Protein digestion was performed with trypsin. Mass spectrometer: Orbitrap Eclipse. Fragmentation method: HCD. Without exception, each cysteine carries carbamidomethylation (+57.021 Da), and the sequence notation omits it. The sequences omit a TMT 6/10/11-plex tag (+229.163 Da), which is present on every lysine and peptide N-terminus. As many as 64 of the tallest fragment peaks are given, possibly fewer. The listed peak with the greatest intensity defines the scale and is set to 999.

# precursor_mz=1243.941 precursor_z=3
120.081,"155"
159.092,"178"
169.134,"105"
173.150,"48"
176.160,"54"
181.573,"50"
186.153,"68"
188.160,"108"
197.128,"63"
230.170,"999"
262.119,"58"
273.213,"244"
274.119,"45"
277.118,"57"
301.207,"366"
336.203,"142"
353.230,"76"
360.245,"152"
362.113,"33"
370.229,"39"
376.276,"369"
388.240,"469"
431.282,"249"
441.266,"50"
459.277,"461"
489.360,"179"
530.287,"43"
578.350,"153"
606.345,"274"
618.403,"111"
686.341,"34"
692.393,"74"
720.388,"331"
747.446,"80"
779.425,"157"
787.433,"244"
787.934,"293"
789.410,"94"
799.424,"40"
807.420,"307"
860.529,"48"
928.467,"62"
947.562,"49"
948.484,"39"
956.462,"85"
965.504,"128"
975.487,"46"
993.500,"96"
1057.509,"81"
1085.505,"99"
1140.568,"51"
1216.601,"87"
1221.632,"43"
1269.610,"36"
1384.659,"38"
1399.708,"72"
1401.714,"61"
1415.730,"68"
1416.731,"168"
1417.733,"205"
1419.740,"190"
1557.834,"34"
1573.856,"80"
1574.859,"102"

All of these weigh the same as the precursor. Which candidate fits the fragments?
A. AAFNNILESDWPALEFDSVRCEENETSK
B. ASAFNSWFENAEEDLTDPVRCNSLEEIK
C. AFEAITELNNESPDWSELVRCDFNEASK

ASAFNSWFENAEEDLTDPVRCNSLEEIK, choice B. Matches (b and y ions) = 2 for A, 18 for B and 2 for C.

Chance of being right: 0.99
Peak assignments:
120.08 F immonium
159.09 W immonium
169.13 internal PV-CO
197.13 internal PV
230.17 tag ion
262.12 internal FN
273.21 a1+
274.12 internal SW
277.12 internal FE
301.21 b1+
353.23 internal PVR
360.25 a2+
362.11 internal CNS
370.23 b2-H2O+
376.28 y1+
388.24 b2+
431.28 a3+
441.27 b3-H2O+
459.28 b3+
489.36 y2+
578.35 a4+
606.35 b4+
618.40 y3+
692.39 a5+
720.39 b5+
747.45 y4+
779.43 a6+
787.43 y11++
787.93 y11++ iso1
789.41 b6-H2O+
807.42 b6+
860.53 y5+
947.56 y6+
965.50 a7+
975.49 b7-H2O+
993.50 b7+
1140.57 b8+
1221.63 y8+
1269.61 b9+
1573.86 y11+
1574.86 y11+ iso1